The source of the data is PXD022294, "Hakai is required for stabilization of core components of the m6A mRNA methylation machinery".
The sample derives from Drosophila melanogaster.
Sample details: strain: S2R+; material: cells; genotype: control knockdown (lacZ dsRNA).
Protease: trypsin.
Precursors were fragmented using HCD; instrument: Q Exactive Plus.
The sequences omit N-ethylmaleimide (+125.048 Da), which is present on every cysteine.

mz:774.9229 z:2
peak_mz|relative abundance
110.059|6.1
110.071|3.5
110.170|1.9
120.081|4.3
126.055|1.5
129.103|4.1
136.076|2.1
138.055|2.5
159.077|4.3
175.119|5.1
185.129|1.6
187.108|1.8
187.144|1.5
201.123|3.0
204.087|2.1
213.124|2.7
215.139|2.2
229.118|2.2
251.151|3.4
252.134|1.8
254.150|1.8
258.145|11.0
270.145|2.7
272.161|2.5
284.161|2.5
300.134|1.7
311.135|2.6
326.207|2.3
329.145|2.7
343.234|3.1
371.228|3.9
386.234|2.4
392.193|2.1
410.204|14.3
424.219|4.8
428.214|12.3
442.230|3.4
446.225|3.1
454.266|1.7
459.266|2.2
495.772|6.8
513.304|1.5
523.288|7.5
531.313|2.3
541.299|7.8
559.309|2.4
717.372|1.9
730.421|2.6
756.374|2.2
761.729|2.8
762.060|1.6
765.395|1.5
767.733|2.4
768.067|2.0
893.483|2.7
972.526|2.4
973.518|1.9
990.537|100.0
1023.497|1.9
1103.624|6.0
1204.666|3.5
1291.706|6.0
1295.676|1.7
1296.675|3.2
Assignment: SAVSTIPYGTLGINR (99%)
PTMs: none
Molecular formula: C68H113N19O22
Theoretical neutral mass: 1547.8308 Da
Cleavages seen: 9 of 14
Neutral mass: 1547.831 Da
Order taken from the database: S1-A2, G9-L11, G12-N14
Fragment annotation:
y9: 990.54
b5-H2O: 428.21
b3: 258.15
b6-H2O: 541.30
y9²⁺: 495.77
y10: 1103.62
y12: 1291.71
y1: 175.12
b2: 159.08
y11: 1204.67
b5: 446.23
y8: 893.48
y7: 730.42
int(GTL): 272.16
b6: 559.31
y9-H2O: 972.53
a6: 531.31
y4: 459.27
int(TI): 215.14
imm(Y): 136.08
y9-NH3: 973.52
int(GTL-H2O): 254.15
int(VS): 187.11
int(TI-CO): 187.14